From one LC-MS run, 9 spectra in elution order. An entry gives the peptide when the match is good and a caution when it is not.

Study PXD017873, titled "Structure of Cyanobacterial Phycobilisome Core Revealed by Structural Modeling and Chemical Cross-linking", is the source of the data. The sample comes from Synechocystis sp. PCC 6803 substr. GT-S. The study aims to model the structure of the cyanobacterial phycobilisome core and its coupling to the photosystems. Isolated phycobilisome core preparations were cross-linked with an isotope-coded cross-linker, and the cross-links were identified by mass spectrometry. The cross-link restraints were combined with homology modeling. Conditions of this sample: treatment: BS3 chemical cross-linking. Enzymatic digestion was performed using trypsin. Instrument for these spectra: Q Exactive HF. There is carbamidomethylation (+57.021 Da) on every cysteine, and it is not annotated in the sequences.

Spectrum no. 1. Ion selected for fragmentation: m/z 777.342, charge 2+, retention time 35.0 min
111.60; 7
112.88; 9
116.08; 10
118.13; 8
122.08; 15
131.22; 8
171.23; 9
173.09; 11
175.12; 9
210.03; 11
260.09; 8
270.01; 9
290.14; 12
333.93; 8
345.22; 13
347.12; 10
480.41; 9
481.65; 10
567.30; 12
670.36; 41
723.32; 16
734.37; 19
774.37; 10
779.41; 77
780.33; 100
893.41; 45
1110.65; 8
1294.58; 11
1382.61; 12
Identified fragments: 173.09 b2, 175.12 y1, 260.09 SGD internal, 290.14 y2, 723.32 y6, 774.37 b8, 780.33 y7, 893.41 y8, 1294.58 y12
Plausible peptides: {"ATSGDTQLGGNDFDR": "highly likely"}
Taxon: Synechocystis sp.

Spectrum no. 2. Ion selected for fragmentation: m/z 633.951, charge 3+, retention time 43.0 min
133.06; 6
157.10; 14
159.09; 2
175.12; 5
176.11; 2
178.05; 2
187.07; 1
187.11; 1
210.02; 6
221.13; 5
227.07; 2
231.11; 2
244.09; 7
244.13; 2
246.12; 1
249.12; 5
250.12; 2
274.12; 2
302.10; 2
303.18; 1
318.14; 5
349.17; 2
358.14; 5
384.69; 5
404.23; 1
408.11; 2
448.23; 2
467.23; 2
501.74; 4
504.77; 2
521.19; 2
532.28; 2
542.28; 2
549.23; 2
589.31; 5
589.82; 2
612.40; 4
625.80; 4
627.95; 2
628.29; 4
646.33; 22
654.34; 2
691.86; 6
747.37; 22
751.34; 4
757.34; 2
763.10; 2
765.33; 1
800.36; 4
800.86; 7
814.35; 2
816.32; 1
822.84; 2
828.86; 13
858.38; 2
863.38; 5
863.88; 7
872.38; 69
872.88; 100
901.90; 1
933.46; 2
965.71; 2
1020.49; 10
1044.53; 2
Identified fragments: none made
Plausible peptides: unidentified

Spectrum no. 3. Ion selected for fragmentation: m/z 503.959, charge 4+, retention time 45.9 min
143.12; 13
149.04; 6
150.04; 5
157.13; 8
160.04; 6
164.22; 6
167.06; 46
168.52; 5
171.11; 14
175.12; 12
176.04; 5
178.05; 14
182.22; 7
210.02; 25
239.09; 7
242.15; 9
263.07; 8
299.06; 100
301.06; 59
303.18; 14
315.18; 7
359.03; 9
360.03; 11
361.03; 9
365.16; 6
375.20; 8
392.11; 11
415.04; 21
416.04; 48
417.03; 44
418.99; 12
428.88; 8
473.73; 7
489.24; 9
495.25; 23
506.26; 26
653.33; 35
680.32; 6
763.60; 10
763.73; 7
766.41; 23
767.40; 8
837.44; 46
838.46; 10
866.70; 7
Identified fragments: none made
Plausible peptides: no reliable match

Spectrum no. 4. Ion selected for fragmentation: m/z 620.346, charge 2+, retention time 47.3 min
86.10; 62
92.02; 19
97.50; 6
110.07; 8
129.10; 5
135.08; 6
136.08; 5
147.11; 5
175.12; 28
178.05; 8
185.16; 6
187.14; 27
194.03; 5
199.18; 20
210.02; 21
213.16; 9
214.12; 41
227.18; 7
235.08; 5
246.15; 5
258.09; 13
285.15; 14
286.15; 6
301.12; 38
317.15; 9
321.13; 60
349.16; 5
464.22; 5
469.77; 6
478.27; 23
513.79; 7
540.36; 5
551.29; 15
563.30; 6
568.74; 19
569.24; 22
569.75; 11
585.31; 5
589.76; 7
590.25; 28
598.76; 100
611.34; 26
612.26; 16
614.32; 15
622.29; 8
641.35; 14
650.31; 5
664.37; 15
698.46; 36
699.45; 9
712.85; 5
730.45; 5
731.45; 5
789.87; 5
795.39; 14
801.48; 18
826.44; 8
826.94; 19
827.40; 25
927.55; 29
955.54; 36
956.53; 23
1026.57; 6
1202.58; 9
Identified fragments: 86.10 imm. L/I, 175.12 y1, 214.12 b2, 285.15 b3, 478.27 y8^2, 513.79 y9^2, 611.34 prec-H2O^2, 698.46 y6, 955.54 y8, 1026.57 y9
Plausible peptides: {"VNAPCPVLLTR": "about even"}

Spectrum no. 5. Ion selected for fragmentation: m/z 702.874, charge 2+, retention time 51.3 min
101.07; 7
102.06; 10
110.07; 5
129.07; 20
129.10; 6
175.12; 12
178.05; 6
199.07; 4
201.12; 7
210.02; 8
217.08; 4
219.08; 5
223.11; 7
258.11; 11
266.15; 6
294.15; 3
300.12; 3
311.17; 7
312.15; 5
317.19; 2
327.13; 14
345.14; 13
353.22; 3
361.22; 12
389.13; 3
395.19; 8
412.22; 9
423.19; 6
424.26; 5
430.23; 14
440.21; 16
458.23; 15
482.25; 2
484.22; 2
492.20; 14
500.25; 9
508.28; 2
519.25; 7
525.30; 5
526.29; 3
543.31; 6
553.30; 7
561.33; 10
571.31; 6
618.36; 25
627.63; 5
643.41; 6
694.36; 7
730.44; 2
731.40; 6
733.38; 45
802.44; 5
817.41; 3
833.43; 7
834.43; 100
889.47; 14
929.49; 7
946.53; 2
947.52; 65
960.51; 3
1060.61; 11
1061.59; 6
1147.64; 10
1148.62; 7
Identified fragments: none made
Plausible peptides: unidentified
Seems to contain ions of: GAESLLTNGSISVR, 2+, precursor 702.38. Ions: 129.07 b2, 175.12 y1, 258.11 b3, 345.14 b4, 361.22 y3, 458.23 b5, 561.33 y5, 571.31 b6, 618.36 y6, 946.53 y9

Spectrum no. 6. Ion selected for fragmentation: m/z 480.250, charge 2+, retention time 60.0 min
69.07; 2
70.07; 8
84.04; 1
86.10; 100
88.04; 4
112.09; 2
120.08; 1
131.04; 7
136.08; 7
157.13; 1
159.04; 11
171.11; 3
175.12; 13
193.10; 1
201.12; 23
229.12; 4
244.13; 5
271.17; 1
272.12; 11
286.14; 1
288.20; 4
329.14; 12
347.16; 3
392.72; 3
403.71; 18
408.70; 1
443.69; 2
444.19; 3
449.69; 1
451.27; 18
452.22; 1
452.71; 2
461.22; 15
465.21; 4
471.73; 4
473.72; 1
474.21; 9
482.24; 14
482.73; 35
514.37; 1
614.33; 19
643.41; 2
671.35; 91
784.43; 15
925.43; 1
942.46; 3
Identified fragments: none made
Plausible peptides: unassigned

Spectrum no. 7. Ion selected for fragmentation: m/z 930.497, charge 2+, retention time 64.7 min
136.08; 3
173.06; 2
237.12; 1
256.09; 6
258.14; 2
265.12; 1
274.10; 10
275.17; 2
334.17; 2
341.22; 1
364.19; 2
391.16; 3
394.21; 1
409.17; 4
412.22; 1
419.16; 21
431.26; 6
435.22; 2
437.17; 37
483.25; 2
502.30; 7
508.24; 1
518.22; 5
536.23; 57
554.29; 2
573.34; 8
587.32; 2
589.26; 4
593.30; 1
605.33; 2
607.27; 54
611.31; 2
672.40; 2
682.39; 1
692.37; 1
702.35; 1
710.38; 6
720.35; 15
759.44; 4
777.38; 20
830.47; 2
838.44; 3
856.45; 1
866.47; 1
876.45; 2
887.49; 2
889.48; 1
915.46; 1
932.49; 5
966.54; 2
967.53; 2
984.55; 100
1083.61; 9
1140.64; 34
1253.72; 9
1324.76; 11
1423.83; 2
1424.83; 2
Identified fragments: none made
Plausible peptides: not identified

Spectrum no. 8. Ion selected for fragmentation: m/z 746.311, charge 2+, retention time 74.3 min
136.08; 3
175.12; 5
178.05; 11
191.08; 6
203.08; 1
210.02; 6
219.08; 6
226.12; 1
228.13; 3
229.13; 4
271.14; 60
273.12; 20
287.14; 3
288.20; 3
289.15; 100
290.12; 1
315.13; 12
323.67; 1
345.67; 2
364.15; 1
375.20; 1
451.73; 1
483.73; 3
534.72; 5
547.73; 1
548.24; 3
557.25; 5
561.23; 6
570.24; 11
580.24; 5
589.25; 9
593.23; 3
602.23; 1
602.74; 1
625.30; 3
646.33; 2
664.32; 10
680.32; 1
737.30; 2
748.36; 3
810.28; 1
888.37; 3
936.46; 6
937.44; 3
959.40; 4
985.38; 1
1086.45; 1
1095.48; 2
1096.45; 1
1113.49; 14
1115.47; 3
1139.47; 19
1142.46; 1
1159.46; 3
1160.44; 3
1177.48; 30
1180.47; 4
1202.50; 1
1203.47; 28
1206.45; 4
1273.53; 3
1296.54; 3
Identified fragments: none made
Plausible peptides: no confident match

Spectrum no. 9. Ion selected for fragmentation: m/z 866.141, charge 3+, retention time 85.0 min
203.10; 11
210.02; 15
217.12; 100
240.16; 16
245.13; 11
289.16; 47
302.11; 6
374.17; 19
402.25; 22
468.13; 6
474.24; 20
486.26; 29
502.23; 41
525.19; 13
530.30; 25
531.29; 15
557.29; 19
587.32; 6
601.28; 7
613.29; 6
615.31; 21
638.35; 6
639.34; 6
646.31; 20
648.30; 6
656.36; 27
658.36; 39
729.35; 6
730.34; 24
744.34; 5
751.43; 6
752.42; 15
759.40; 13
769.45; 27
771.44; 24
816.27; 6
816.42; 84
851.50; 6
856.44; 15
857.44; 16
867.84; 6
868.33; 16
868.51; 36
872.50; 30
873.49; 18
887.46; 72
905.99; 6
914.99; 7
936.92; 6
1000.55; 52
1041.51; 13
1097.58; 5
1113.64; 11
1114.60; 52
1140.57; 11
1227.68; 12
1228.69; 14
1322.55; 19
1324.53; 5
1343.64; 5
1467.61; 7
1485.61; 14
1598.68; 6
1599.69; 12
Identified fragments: 289.16 y2, 374.17 PFE internal, 402.25 y3, 502.23 PFEQ internal, 530.30 y4, 615.31 PFEQL internal, 658.36 y5, 771.44 y6, 816.42 y13^2, 851.50 b8-NH3, 856.44 y14-NH3^2, 872.50 y7, 905.99 y15-NH3^2, 1000.55 y8, 1097.58 y9-NH3, 1114.60 y9, 1227.68 y10, 1228.69 y10 isotope
Plausible peptides: {"RSNKAVIVPFEQLNQTLQQINR": "highly likely"}
Taxon: Synechocystis sp.